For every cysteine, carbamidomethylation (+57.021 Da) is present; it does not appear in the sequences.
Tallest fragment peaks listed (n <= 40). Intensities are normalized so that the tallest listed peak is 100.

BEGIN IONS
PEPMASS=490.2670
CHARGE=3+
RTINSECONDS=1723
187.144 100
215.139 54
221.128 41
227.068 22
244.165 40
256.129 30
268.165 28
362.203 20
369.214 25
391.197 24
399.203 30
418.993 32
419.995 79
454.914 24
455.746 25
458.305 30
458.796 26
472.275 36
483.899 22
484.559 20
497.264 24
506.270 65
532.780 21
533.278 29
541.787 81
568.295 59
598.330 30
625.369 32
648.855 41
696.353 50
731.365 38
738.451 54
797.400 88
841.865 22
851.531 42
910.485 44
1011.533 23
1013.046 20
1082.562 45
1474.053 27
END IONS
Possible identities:
1. ATTLATLTQQQHR, probability 0.99
Mods: none | Mass error: -0.1 ppm | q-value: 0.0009 | Protein: NIPSNAP domain-containing protein (CTHT_0010700, G0S0N9) | Location: 24-36 | Taxon: Chaetomium thermophilum | Observed mass: 1467.779 Da | Cleavage: one end was not made by the enzyme | Stretches of unproven order: A1-T2, Q10-R13
Peak labels: internal TL-CO 187.144, internal TL 215.139, b3-H2O 256.129, b4-H2O 369.214, y6++ 399.203, y7++ 455.746, y8-H2O++ 497.264, y8++ 506.270, y9-H2O++ 532.780, y9-NH3++ 533.278, y9++ 541.787, y4 568.295, y10++ 598.330, y11++ 648.855, y5 696.353, y6 797.400, y7 910.485, y8 1011.533, y9 1082.562

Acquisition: Material from Thermochaetoides thermophila was analysed. The peptides result from digestion with trypsin. Tandem mass spectra were obtained on Orbitrap Fusion Lumos by means of HCD fragmentation.